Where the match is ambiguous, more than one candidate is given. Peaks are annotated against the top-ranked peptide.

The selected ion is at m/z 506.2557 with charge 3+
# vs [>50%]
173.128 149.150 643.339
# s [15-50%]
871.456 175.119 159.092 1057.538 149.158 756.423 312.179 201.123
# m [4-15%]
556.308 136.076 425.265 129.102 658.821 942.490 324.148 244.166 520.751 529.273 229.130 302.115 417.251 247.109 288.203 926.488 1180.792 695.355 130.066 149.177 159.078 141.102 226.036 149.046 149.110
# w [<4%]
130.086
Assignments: 159.078 -> TG internal; 159.092 -> imm(W); 173.128 -> a2; 175.119 -> y1; 201.123 -> b2; 302.115 -> WD internal; 312.179 -> y2; 425.265 -> y3; 520.751 -> y8-NH3++; 529.273 -> y8++; 556.308 -> y4; 643.339 -> y5; 658.821 -> y11++; 756.423 -> y6; 871.456 -> y7; 1057.538 -> y8
Best hit: SLTGTWDLSMLHR, 0.99
Modified residues: none
Formula: C66H105N19O20S
Theoretical neutral mass: 1515.7504 Da
Mass error: -3.4 ppm
Explained intensity: 64%
Backbone bonds with an ion: 9 of 12
Organism: Homo sapiens

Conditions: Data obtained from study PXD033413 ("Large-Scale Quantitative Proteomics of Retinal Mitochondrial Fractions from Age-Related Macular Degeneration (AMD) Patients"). Organism of origin: Homo sapiens. Recorded for this sample: material: retinal pigment epithelium, organelle-enriched fraction; clinical group: early AMD (Minnesota Grading System stage 2). The protease used was trypsin. Acquisition instrument: Orbitrap Fusion Lumos.